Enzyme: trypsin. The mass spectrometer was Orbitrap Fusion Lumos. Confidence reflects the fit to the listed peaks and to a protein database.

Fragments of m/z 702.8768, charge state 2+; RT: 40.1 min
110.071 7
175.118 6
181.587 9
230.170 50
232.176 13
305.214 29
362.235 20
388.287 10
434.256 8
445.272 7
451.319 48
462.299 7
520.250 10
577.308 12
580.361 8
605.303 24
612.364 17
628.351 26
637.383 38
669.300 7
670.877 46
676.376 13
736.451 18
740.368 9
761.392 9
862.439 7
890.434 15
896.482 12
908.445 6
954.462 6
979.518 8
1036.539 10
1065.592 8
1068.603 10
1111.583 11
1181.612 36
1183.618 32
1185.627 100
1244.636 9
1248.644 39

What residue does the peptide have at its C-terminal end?
Lysine, K.

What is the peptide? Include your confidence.
#1 (tmtpro)-GM(ox)C(cam)VGEK(tmtpro), very strong

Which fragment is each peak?
m/z 305.21: tag ion
m/z 362.24: b1
m/z 445.27: b2-CH4SO
m/z 451.32: y1
m/z 580.36: y2
m/z 605.30: b3-CH4SO
m/z 637.38: y3
m/z 669.30: b3
m/z 670.88: precursor-CH4SO++
m/z 736.45: y4
m/z 761.39: b5-CH4SO
m/z 890.43: b6-CH4SO
m/z 896.48: y5
m/z 979.52: y6-CH4SO

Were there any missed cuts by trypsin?
No, none.

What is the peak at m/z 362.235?
Peak m/z 362.235 -> b1: the first residue (G), charge 1+.